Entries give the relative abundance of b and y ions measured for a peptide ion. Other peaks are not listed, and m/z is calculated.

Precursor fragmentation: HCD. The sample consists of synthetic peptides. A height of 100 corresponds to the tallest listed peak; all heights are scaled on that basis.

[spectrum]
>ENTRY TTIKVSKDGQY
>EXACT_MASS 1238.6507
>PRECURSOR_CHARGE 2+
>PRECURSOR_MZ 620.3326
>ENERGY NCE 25
Ion m/z;relative abundance;Ion
182.081;21;y1
203.103;37;b2
316.187;7;b3
367.161;7;y3
444.282;14;b4
462.743;33;y8++
482.188;6;y4
519.285;57;y9++
529.796;36;b10++
543.350;37;b5
569.809;17;y10++
610.283;13;y5
630.382;14;b6
697.315;77;y6
758.477;6;b7
796.384;100;y7
873.504;10;b8
924.479;83;y8
930.525;7;b9
1037.563;15;y9

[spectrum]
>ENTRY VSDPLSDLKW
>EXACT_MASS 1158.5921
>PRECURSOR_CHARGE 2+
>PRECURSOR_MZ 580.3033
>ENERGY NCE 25
Ion m/z;relative abundance;Ion
187.108;33;b2
205.097;23;y1
302.135;32;b3
333.192;10;y2
399.187;4;b4
429.740;57;y7++
446.276;10;y3
478.258;3;b9++
487.253;41;y8++
512.271;8;b5
530.769;3;y9++
561.303;6;y4
599.304;3;b6
648.335;25;y5
714.330;5;b7
761.419;9;y6
827.415;14;b8
858.472;100;y7
955.509;10;b9
973.499;56;y8
1060.531;42;y9

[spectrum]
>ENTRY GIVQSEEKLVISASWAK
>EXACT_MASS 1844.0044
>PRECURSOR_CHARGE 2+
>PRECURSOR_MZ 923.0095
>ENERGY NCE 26
Ion m/z;relative abundance;Ion
147.113;25;y1
171.113;9;b2
218.150;28;y2
270.181;15;b3
398.240;11;b4
404.229;33;y3
491.261;31;y4
562.298;9;y5
614.314;11;b6
649.330;73;y6
721.398;9;b14++
724.393;13;y13++
743.357;9;b7
762.414;54;y7
788.422;75;y14++
837.957;100;y15++
861.483;52;y8
871.452;11;b8
974.567;54;y9
984.536;38;b9
1083.604;42;b10
1102.662;31;y10
1196.688;39;b11
1231.704;16;y11
1360.747;11;y12
1441.790;10;b14
1447.779;42;y13

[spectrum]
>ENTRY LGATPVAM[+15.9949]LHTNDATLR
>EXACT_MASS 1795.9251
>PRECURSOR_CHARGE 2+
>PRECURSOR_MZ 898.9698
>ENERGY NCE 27
Ion m/z;relative abundance;Ion
171.113;6;b2
175.119;5;y1
242.150;11;b3
343.198;14;b4
460.288;17;y4
539.319;7;b6
629.814;9;y11++
689.358;6;y6
727.875;100;y13++
778.398;16;y14++
790.405;20;y7
842.428;8;y16++
927.464;34;y8
1007.534;7;b10
1040.548;10;y9
1187.584;14;y10
1258.621;20;y11
1454.742;23;y13

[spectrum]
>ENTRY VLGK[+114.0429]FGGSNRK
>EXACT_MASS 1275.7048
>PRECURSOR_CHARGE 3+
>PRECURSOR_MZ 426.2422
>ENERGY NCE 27
Ion m/z;relative abundance;Ion
147.113;5;y1
213.160;8;b2
309.670;1;y6++
383.204;4;y7++
417.257;2;y3
504.273;18;y8++
532.783;100;y9++
561.310;8;y5
589.325;60;y10++
618.332;18;y6
765.400;27;y7

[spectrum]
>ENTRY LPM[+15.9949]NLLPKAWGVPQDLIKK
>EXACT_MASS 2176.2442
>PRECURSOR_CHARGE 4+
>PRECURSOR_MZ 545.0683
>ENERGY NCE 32
Ion m/z;relative abundance;Ion
147.113;13;y1
211.144;6;b2
251.192;2;y4++
275.208;13;y2
308.705;1;y5++
358.180;21;b3
388.292;9;y3
421.261;96;y7++
462.273;2;b8++
470.795;4;y8++
499.306;9;y9++
501.376;9;y4
590.831;2;b10++
592.345;17;y10++
616.403;23;y5
619.342;2;b11++
627.864;10;y11++
668.876;4;b12++
688.727;2;y18+++
744.461;11;y6
841.514;100;y7
923.538;3;b8
940.583;4;y8
994.575;2;b9
997.604;15;y9
1183.683;3;y10
1254.720;2;y11

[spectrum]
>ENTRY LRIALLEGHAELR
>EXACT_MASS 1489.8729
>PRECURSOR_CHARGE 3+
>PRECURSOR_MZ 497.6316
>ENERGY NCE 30
Ion m/z;relative abundance;Ion
175.119;21;y1
227.660;2;b4++
270.192;6;b2
284.202;2;b5++
288.203;24;y2
313.174;51;y5++
340.745;3;b6++
341.685;51;y6++
406.206;13;y7++
417.246;24;y3
454.314;15;b4
462.749;5;y8++
488.283;100;y4
502.306;19;b9++
519.291;2;y9++
537.825;7;b10++
554.809;2;y10++
567.398;55;b5
602.346;14;b11++
611.351;7;y11++
625.342;21;y5
658.888;2;b12++
680.482;33;b6
682.363;42;y6
809.524;35;b7
811.406;24;y7
866.546;53;b8
924.490;2;y8

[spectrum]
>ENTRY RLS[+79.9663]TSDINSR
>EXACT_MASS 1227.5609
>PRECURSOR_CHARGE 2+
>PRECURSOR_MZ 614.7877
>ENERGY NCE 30
Ion m/z;relative abundance;Ion
175.119;20;y1
262.151;7;y2
270.192;30;b2
376.194;6;y3
489.278;100;y4
604.305;11;y5
691.337;19;y6
740.297;24;b6
792.385;56;y7
959.383;17;y8
967.424;15;b8

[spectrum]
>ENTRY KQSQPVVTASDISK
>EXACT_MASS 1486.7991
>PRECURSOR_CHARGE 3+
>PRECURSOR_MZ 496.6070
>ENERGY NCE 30
Ion m/z;relative abundance;Ion
147.113;7;y1
234.145;16;y2
236.629;7;b4++
257.161;2;b2
285.156;24;b5++
334.690;7;b6++
347.229;12;y3
384.224;2;b7++
462.256;6;y4
472.251;100;b4
549.288;35;y5
569.304;11;b5
620.325;29;y6
668.373;41;b6
721.373;84;y7
767.441;11;b7
820.441;75;y8
919.509;2;y9